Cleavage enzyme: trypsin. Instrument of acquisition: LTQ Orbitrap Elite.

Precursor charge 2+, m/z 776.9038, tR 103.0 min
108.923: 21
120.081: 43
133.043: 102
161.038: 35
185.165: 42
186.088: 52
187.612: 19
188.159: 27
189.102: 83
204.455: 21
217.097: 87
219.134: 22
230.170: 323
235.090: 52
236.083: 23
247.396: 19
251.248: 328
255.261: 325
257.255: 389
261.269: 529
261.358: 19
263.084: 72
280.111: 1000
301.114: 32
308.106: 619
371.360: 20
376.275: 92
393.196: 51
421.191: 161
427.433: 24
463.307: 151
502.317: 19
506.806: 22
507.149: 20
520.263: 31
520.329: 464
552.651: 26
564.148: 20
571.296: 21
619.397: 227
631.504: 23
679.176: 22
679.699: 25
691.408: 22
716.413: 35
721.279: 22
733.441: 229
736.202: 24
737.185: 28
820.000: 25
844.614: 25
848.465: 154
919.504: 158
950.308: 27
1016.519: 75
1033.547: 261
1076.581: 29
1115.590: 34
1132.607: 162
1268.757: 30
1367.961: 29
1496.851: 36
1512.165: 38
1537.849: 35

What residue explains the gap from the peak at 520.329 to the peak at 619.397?
The gap comes to 99.068. The residue that fits is valine (V), residue mass 99.068.

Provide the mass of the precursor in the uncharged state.
1551.793 Da, found by subtracting 1.00728 from the m/z and multiplying the difference by 2.

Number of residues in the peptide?
Number of residues: 12.

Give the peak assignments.
- 376.275: y1 +K(+229.16)
- 463.307: y2 +S
- 520.329: y3 +G
- 619.397: y4 +V
- 733.441: y5 +N
- 848.465: y6 +D
- 919.504: y7 +A
- 1033.547: y8 +N
- 1132.607: y9 +V
- 308.106: b2 +C(+57.02)F
- 421.191: b3 +I
- 520.263: b4 +V
- 502.317: y3-H2O
- 716.413: y5-NH3
- 1016.519: y8-NH3
- 1115.590: y9-NH3
- 133.043: a1
- 280.111: a2
- 393.196: a3
- 186.088: internal NA
- 301.114: internal NAD
- 120.081: immonium F
- 230.170: cleaved tag

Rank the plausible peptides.
1. C(+57.02)FIVNADNVGSK(+229.16) | near certain

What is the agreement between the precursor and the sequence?
m/z (calc) = 776.9032; error = +0.8 ppm.

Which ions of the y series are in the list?
y1, y2, y3, y4, y5, y6, y7, y8 and y9.